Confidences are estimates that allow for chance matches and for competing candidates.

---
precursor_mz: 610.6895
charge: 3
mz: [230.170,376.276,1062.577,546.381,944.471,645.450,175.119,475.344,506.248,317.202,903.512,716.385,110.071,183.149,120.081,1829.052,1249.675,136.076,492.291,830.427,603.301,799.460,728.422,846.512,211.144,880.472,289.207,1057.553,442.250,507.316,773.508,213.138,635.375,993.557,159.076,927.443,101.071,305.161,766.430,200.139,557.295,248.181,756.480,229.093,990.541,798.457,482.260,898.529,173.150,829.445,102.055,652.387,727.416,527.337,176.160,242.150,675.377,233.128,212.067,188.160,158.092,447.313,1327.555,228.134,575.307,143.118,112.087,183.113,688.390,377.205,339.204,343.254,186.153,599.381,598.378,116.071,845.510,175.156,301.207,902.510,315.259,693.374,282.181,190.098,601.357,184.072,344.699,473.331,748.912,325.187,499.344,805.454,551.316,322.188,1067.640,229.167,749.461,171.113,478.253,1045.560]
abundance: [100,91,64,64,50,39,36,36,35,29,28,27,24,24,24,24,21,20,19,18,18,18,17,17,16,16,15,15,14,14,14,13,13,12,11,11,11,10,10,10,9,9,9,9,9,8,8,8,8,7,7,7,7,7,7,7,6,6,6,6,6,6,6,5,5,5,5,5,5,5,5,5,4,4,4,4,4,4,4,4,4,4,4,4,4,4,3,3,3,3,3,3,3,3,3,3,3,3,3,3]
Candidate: [+229.1629]-M[+15.9949]EPLNNLQVAVK[+229.1629]
Estimated confidence: 99%
Other candidates: n/a
Modifications: a TMT 6/10/11-plex tag on the N-terminus, oxidation on M1 and a TMT 6/10/11-plex tag on K12; Chemical formula: C75[13C]8H142N18[15N]2O23S; Mass error: -1.1 ppm; Backbone bonds with an ion: 11 of 11; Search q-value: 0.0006; Neutral mass: 1829.047 Da; Order not shown by the fragments: none
Identified fragments:
230.170: whole tag
376.276: y1
546.381: y3
944.471: b6
645.450: y4
475.344: y2
506.248: b2
716.385: b4
830.427: b5
603.301: b3
880.472: b6-CH4SO
1057.553: b7
442.250: b2-CH4SO
773.508: y5
993.557: b7-CH4SO
927.443: b6-NH3
101.071: imm(Q)
766.430: b5-CH4SO
756.480: y5-NH3
102.055: imm(E)
652.387: b4-CH4SO
575.307: a3
688.390: a4
377.205: b1
325.187: internal PLN
478.253: a2

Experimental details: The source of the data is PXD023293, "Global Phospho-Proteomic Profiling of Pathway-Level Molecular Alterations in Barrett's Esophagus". The analysed material came from Homo sapiens. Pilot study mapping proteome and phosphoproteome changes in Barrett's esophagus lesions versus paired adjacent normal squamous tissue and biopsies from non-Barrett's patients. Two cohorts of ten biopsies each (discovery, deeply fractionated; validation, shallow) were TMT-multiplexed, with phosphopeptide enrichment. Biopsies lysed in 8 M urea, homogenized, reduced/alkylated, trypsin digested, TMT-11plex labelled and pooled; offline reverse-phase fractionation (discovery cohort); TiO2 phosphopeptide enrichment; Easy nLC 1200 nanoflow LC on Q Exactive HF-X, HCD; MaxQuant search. Conditions of this sample: material: esophageal biopsy; multiplexed: Barrett's esophagus, paired adjacent normal and non-Barrett's control biopsies. Digestion: trypsin. Source instrument: Q Exactive HF-X. Peaks come from MaxQuant's processed lists, in which most multiply charged fragments are given as 1+.